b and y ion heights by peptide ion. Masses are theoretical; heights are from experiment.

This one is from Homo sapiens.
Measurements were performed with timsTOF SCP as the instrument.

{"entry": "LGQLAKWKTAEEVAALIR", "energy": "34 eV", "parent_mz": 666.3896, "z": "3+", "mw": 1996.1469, "masses": [543.361, 693.891, 849.999, 757.938, 401.287, 513.808, 642.430, 727.904, 797.467, 299.171, 771.472, 793.457, 900.515, 1072.600, 971.552, 472.324, 288.203, 678.370], "heights": [1.000, 0.896, 0.792, 0.670, 0.651, 0.642, 0.642, 0.481, 0.472, 0.462, 0.425, 0.358, 0.283, 0.274, 0.264, 0.189, 0.179, 0.170], "assignment": ["y5", "y12^2", "y15^2", "y13^2", "y3", "b9^2", "y6", "b13^2", "b7", "b3", "y7", "y14^2", "y8", "y10", "y9", "y4", "y2", "b12^2"]}

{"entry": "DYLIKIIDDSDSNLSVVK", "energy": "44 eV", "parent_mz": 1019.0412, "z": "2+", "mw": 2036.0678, "masses": [392.182, 545.366, 746.441, 633.361, 859.529, 948.500, 1089.583, 974.556, 279.098, 746.445, 432.282, 861.468, 505.266], "heights": [1.000, 0.968, 0.841, 0.746, 0.714, 0.714, 0.698, 0.508, 0.460, 0.397, 0.381, 0.349, 0.143], "assignment": ["b3", "y5", "y7", "b5", "b7", "y9", "b9", "b8", "b2", "b6", "y4", "y8", "b4"]}

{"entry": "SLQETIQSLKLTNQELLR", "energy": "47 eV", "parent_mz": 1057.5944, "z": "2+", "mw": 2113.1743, "masses": [288.203, 329.182, 458.225, 559.272, 1114.658, 986.563, 672.356, 800.415, 887.447, 401.287, 873.479], "heights": [1.000, 0.926, 0.907, 0.907, 0.889, 0.778, 0.722, 0.704, 0.667, 0.407, 0.370], "assignment": ["y2", "b3", "b4", "b5", "y9", "y8", "b6", "b7", "b8", "y3", "y7"]}